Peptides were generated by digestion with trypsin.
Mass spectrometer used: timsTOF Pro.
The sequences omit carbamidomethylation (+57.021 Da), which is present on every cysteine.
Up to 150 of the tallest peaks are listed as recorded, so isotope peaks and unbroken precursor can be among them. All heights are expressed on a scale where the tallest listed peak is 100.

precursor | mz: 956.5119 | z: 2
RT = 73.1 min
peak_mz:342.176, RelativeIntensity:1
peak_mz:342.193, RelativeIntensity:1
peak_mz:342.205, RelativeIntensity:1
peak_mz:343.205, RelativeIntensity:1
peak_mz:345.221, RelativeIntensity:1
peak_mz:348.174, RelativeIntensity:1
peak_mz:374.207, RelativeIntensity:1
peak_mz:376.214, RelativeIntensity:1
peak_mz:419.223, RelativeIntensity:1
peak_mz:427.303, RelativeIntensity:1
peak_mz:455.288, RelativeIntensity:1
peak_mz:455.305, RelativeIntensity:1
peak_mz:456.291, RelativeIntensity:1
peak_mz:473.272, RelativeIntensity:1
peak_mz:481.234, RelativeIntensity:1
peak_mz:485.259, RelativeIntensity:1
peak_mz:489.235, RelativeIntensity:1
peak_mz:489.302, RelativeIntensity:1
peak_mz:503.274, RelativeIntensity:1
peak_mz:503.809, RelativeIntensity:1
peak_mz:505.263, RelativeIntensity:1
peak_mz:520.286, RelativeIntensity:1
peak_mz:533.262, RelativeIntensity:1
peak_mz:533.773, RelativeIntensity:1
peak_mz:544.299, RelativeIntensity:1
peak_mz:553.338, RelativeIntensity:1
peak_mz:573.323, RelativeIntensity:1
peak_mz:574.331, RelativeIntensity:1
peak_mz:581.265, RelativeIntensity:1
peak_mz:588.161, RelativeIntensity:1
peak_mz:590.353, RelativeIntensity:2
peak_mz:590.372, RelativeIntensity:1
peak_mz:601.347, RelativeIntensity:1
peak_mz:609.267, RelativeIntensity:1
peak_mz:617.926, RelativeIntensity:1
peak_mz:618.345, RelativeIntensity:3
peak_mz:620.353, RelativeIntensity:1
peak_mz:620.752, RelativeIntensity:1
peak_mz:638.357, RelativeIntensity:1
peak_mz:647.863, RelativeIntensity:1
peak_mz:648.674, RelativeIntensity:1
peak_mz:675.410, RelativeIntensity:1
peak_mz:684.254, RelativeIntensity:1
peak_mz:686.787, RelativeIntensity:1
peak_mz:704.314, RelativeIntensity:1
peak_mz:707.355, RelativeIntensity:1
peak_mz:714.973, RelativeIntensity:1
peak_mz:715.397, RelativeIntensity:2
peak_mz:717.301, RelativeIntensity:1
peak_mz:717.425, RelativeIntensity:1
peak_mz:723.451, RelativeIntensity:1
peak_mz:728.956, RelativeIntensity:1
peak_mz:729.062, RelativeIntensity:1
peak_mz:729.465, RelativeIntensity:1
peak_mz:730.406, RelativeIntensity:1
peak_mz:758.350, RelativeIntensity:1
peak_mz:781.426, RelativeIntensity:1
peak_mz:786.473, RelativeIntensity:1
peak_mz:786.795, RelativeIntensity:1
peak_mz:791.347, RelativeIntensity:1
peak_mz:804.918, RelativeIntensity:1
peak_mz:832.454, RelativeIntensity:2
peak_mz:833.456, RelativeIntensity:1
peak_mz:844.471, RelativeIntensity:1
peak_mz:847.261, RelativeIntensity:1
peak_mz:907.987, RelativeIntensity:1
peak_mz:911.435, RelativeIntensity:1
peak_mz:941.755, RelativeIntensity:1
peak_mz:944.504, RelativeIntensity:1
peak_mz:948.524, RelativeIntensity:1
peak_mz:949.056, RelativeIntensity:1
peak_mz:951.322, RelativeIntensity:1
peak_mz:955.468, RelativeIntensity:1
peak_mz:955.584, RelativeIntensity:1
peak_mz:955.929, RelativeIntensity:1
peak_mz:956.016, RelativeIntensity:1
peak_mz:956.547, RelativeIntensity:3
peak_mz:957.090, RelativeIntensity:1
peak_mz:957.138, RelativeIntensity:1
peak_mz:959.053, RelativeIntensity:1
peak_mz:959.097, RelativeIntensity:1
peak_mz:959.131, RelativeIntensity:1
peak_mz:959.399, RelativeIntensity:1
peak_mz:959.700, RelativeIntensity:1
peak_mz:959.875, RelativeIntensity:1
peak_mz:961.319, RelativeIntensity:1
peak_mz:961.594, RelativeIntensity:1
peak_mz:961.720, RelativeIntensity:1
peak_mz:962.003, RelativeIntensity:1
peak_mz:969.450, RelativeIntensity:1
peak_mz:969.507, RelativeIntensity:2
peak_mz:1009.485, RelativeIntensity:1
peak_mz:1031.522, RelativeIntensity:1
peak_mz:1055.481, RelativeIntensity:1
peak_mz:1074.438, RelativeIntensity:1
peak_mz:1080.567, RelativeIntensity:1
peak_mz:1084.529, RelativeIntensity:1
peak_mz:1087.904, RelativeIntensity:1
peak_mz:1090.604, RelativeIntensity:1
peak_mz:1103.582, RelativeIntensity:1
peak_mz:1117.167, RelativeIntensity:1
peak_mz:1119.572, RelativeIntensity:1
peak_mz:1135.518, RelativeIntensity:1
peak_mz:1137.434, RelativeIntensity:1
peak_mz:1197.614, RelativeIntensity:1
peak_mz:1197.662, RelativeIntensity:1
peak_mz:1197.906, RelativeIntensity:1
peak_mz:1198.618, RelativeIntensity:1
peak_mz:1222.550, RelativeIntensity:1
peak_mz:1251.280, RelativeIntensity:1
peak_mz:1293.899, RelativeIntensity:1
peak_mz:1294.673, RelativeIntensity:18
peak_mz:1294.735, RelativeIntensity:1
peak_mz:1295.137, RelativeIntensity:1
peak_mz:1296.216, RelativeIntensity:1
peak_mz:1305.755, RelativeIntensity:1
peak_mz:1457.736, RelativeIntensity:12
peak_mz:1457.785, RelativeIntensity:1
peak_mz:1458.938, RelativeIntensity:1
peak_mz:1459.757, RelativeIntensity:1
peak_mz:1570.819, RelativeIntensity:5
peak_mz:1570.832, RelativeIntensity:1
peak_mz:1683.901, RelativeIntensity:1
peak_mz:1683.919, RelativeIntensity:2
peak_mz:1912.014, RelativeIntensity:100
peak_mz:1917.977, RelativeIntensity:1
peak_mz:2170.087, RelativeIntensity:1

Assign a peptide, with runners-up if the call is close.
1) VELLYPLDHDQTSIIR (99%)

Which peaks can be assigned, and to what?
b_3 342.21 | internal-LYP 374.21 | b_4 455.29 | y_8²⁺ 485.26 | internal-YPLD 489.24 | y_9-H2O²⁺ 533.77 | a_5 590.35 | b_5 618.35 | b_6 715.40 | y_6 717.43 | y_7 832.45 | y_7 13C 833.46 | y_8 969.51 | b_9 1080.57 | y_9 1084.53 | y_10 1197.61 | y_10 13C 1198.62 | y_11 1294.67 | y_12 1457.74 | y_13 1570.82 | y_14 1683.92 | parent 1912.01

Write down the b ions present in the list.
b3, b4, b5, b6 and b9.

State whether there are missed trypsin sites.
The peptide contains none.

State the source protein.
Serpin peptidase inhibitor, clade G (C1 inhibitor), member 1 (serping1, A0A8C9Z060, Sander lucioperca), residues 152 to 167.

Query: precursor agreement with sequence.
The theoretical value, m/z 956.5124, yields a relative error of -0.5 ppm.